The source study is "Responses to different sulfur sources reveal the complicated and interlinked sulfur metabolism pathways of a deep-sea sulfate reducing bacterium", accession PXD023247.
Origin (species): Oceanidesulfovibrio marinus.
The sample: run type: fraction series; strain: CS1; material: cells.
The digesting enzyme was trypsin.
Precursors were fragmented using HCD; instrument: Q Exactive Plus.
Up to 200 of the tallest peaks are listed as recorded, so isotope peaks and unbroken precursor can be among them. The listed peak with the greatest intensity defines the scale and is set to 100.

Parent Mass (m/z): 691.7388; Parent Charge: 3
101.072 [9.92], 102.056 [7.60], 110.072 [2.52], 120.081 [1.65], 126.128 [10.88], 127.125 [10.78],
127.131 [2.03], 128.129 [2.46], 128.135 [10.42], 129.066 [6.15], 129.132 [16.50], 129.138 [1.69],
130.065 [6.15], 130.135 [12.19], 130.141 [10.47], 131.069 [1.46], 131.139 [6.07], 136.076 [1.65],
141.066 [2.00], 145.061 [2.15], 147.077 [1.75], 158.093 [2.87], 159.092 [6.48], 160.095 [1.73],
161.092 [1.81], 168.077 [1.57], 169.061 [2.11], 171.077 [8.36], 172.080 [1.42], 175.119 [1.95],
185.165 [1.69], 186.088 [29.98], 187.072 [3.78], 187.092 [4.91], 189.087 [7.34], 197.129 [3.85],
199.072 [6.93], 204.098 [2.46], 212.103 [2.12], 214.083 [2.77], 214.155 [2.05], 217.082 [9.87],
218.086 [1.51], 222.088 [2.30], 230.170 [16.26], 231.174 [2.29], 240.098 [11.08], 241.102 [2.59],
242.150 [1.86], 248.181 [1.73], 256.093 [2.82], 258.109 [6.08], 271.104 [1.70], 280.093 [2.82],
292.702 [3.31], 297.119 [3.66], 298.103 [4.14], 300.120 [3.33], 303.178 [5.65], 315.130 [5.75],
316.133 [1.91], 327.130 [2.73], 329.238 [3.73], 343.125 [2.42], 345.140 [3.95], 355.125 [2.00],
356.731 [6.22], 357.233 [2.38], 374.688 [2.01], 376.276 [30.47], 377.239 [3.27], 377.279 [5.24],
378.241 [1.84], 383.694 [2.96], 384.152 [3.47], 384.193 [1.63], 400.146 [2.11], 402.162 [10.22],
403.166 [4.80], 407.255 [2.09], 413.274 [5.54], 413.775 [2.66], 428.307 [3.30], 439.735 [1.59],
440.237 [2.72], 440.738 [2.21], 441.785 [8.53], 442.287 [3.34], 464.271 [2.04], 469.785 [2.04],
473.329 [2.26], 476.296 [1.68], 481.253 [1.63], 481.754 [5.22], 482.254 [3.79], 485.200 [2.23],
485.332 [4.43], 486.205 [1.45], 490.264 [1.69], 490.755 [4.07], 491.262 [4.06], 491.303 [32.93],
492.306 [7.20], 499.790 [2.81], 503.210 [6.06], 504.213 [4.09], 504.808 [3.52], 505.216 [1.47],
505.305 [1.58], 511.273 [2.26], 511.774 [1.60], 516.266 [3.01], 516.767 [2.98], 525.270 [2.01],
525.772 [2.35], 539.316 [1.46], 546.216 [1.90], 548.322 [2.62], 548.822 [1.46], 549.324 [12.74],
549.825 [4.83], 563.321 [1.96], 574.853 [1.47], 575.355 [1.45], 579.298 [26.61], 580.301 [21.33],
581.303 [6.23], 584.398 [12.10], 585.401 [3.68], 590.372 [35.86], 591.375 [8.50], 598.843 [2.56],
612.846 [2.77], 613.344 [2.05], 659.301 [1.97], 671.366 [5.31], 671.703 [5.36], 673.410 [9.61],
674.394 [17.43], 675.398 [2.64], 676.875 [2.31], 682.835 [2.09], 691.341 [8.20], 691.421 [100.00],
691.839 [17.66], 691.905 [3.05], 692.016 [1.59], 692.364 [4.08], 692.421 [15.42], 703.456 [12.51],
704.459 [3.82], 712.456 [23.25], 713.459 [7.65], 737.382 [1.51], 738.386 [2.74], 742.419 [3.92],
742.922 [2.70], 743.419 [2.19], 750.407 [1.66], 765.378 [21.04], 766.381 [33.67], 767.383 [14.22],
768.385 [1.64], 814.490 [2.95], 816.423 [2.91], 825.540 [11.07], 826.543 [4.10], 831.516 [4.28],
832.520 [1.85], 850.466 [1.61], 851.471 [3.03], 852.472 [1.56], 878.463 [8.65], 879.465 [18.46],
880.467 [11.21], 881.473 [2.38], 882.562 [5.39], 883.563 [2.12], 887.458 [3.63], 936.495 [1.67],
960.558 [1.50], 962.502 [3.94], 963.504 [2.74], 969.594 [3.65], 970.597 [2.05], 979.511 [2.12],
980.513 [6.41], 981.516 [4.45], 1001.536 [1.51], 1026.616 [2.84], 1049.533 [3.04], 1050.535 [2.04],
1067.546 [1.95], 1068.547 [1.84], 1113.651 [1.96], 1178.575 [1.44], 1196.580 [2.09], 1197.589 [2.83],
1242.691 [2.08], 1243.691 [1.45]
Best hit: [TMT6plex]-VVGVQLGSGSEQLVDK[TMT6plex] (prob. 99%)
Molecular formula: C85[13C]8H159N21[15N]2O29
Source protein: Amino acid ABC transporter substrate-binding protein (E8L03_01745, A0ABX6NAW2)
Location: 147-162
Taxon: Oceanidesulfovibrio marinus
Measured neutral mass: 2072.195 Da
Peak annotations: y_1 at 376.276 | y_2 at 491.303 | y_3 at 590.372 | y_4 at 703.456 | y_5 at 831.516 | y_6 at 960.558 | b_1 at 329.238 | b_2 at 428.307 | b_3 at 485.332 | b_4 at 584.398 | b_5 at 712.456 | b_6 at 825.540 | b_7 at 882.562 | b_8 at 969.594 | b_9 at 1026.616 | b_10 at 1113.651 | b_11 at 1242.691 | y_5-NH3 at 814.490 | y_5-H2O++ at 407.255 | SEQ-H2O internal at 327.130 | SEQ internal at 345.140 | GSEQ internal at 402.162 | imm Q at 101.072 | imm E at 102.056 | intact tag at 230.170 | tag reporter at 126.128 | tag reporter at 127.125 | tag reporter at 127.131 | tag reporter at 128.129 | tag reporter at 128.135 | tag reporter at 129.132 | tag reporter at 129.138 | tag reporter at 130.135 | tag reporter at 130.141 | tag reporter at 131.139 | intact tag iso1 at 231.174 | y_1 iso1 at 377.279 | GSEQ internal iso1 at 403.166 | y_2 iso1 at 492.306 | b_4 iso1 at 585.401 | y_3 iso1 at 591.375 | y_4 iso1 at 704.459 | b_5 iso1 at 713.459 | b_6 iso1 at 826.543 | y_5 iso1 at 832.520 | b_7 iso1 at 883.563 | b_8 iso1 at 970.597 | b_11 iso1 at 1243.691